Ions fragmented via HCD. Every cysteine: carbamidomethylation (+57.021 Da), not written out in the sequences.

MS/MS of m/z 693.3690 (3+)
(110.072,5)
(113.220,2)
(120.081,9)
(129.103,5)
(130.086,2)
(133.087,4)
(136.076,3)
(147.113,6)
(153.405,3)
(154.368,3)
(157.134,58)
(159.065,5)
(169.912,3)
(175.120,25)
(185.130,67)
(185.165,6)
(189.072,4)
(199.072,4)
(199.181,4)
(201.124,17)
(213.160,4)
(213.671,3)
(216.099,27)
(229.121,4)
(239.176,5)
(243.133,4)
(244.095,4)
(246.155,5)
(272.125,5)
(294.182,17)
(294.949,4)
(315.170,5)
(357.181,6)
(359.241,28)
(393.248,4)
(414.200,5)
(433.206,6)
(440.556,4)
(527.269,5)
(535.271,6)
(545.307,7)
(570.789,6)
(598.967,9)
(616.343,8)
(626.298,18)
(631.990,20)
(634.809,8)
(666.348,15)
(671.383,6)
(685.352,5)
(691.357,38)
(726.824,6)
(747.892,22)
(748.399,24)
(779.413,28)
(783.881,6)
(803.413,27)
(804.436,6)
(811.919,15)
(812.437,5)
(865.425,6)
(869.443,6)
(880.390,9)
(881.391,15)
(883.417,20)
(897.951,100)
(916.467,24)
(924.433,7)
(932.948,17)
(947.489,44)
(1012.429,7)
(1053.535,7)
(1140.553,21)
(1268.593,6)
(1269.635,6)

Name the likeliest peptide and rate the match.
ALVGDQLIQSHHYAADAIR
Certainty: confident

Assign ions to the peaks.
H immonium 110.07; Y immonium 136.08; a2 157.13; y1 175.12; b2 185.13; int(LV-CO) 185.17; int(LV) 213.16; int(QS) 216.10; y4-NH3^2 229.12; int(DQ) 244.10; int(VGD) 272.13; int(DQL) 357.18; y3 359.24; int(GDQL) 414.20; y9^2 527.27; y5 545.31; y10^2 570.79; y16^3 598.97; y6 616.34; y11-NH3^2 626.30; y17^3 631.99; y11^2 634.81; y12^2 691.36; y13^2 747.89; y13^2 M+1 748.40; y7 779.41; y14-NH3^2 803.41; y14^2 811.92; y15^2 869.44; y16^2 897.95; y8 916.47; y17^2 947.49; y9 1053.54; y10 1140.55; y11 1268.59